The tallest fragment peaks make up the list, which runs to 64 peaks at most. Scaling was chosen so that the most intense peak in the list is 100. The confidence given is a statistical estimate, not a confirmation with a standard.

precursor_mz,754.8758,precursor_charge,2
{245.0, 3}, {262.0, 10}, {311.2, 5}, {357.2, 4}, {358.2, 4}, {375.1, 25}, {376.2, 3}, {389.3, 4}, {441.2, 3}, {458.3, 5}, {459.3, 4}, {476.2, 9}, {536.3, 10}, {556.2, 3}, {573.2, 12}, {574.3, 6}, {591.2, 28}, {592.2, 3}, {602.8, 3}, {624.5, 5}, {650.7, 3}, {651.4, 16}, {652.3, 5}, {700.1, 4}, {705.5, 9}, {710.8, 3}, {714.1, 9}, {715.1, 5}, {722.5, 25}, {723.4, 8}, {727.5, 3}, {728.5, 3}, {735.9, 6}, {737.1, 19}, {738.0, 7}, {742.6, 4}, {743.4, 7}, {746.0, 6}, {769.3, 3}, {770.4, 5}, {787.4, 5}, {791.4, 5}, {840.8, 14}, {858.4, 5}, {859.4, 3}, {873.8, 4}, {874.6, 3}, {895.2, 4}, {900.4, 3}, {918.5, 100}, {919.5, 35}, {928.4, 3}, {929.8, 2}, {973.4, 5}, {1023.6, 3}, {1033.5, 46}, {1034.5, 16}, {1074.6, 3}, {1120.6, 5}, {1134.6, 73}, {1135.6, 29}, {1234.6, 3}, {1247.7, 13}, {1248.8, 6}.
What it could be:
1. M[+15.9949]NLTDPVADFLTR: 0.99
Modifications: oxidation on M1; Elemental formula: C65H105N17O22S; Calculated monoisotopic mass: 1507.7341 Da; Precursor mass error: +2.0 ppm; Matched intensity: 79%; Bonds covered: 8 of 12; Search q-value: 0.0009; Measured neutral mass: 1507.737 Da; Residues whose order the peaks leave open: M1-N2, P6-V7, L11-R13
Peak assignments: 389.3 is y3, 536.3 is y4, 651.4 is y5, 722.5 is y6, 918.5 is y8, 1033.5 is y9, 1134.6 is y10, 1247.7 is y11, 624.5 is y11^2, 262.0 is b2, 375.1 is b3, 476.2 is b4, 591.2 is b5, 787.4 is b7, 858.4 is b8, 973.4 is b9, 1120.6 is b10, 705.5 is y6-NH3, 245.0 is b2-NH3, 357.2 is b3-H2O, 458.3 is b4-H2O, 573.2 is b5-H2O, 769.3 is b7-H2O, 770.4 is b7-NH3, 746.0 is prec-H2O^2, 376.2 is b3 iso1, 592.2 is b5 iso1, 652.3 is y5 iso1, 723.4 is y6 iso1, 859.4 is b8 iso1, 919.5 is y8 iso1, 1034.5 is y9 iso1, 1135.6 is y10 iso1, 1248.8 is y11 iso1

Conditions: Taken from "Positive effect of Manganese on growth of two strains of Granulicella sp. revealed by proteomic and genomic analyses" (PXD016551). Species: Granulicella sp. Conditions of this sample: strain: WH15; genome: CP042596; material: cells (cytosolic protein extract); time: day 4 of growth; medium: PSYL5 medium. The digest was prepared with trypsin. Acquired on LTQ Orbitrap Velos with CID. Expect fragment mass errors of up to 0.5 m/z.